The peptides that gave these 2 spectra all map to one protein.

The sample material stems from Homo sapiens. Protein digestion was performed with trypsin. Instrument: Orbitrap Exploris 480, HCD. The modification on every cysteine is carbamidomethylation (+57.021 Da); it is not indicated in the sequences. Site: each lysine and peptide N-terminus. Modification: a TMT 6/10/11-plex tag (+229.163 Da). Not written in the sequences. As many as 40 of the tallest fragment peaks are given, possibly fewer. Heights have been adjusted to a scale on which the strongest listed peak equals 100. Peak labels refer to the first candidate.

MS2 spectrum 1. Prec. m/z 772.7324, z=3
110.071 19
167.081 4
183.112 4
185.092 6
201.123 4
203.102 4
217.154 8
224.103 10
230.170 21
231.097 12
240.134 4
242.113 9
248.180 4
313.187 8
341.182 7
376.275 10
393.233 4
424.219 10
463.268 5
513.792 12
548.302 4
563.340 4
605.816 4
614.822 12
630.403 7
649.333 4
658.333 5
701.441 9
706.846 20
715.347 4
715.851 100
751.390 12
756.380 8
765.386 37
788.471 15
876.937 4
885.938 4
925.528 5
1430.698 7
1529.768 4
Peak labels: 715.851 = b12++ | 765.386 = b13++ | 230.170 = cleaved tag | 706.846 = b12-H2O++ | 110.071 = imm(H) | 788.471 = b6+ | 231.097 = internal-TE | 614.822 = b10++ | 513.792 = b8++ | 224.103 = internal-PSG-H2O | 701.441 = b5+ | 242.113 = internal-PSG | 217.154 = y2+ | 756.380 = b13-H2O++ | 341.182 = internal-VPSG | 1430.698 = b12+ | 630.403 = b4+ | 185.092 = internal-PS | 658.333 = b11++ | 463.268 = b7++ | 925.528 = b7+ | 1529.768 = b13+ | 885.938 = b16++ | 203.102 = internal-TT | 201.123 = internal-TV | 183.112 = internal-TV-H2O | 167.081 = internal-PS-H2O | 876.937 = b16-H2O++ | 548.302 = b9-H2O++ | 605.816 = b10-H2O++ | 649.333 = b11-H2O++
Rank 1: VTTVASHTSDSDVPSGVTEVV 0.99

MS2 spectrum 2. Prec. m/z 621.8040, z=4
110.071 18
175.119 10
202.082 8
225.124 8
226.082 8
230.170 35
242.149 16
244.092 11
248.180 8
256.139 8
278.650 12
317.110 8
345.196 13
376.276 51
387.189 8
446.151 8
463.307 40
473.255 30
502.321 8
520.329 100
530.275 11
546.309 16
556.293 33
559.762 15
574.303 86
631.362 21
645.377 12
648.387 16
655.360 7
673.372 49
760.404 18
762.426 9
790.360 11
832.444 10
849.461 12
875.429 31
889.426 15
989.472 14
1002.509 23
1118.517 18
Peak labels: 520.329 = y3+ | 574.303 = b3+ | 376.276 = y1+ | 673.372 = b4+ | 463.307 = y2+ | 230.170 = cleaved tag | 556.293 = b3-H2O+ | 875.429 = b6+ | 473.255 = b2+ | 631.362 = y4-NH3+ | 1118.517 = b8+ | 760.404 = b5+ | 242.149 = internal-LQ | 648.387 = y4+ | 546.309 = a3+ | 989.472 = b7+ | 345.196 = b1+ | 849.461 = y6+ | 645.377 = a4+ | 244.092 = internal-NE | 762.426 = y5+ | 226.082 = internal-NE-H2O | 502.321 = y3-H2O+ | 446.151 = internal-SDNE | 317.110 = internal-SDN | 202.082 = internal-SN | 655.360 = b4-H2O+
Rank 1: DQTVSDNELQEM[+15.9949]SNQGSK 0.99

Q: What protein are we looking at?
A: Clusterin (CLU, P10909).

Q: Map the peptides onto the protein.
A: DQTVSDNELQEMSNQGSK (23-40), VTTVASHTSDSDVPSGVTEVV (386-406).

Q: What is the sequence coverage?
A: Out of 449 residues, 39; that is 9%.